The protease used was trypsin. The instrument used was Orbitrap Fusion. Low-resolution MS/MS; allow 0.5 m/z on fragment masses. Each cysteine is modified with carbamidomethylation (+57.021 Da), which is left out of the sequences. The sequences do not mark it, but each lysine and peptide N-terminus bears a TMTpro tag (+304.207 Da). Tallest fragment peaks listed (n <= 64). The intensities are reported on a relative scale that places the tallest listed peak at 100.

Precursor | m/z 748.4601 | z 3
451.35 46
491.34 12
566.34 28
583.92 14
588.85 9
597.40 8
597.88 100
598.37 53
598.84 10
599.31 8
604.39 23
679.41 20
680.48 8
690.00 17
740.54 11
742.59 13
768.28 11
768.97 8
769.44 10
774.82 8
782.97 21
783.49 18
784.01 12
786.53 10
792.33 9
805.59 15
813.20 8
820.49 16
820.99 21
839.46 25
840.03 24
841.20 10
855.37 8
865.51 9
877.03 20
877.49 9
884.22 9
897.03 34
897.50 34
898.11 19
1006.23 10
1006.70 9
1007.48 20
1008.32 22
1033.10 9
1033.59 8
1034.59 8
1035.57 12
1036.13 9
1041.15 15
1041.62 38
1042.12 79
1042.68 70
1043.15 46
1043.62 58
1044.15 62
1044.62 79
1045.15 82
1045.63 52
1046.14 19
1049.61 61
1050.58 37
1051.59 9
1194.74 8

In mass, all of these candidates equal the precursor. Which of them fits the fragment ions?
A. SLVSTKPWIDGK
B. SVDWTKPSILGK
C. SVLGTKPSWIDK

Answer: C
Matched b and y ion counts: 5 for A, 5 for B and 16 for C.

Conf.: confident, 99%
Explained peaks:
y_1 451.35
y_2 566.34
y_3 679.41
y_4 865.51
y_6 1049.61
y_9++ 820.49
y_10++ 877.03
b_2 491.34
b_3 604.39
b_6 1194.74
b_6++ 597.88
b_8++ 690.00
b_10++ 839.46
b_11++ 897.50
b_9-NH3++ 774.82
b_9++ or y_8-H2O++ 782.97
p-H2O+++ 742.59
y_3 13C 680.48
y_6 13C 1050.58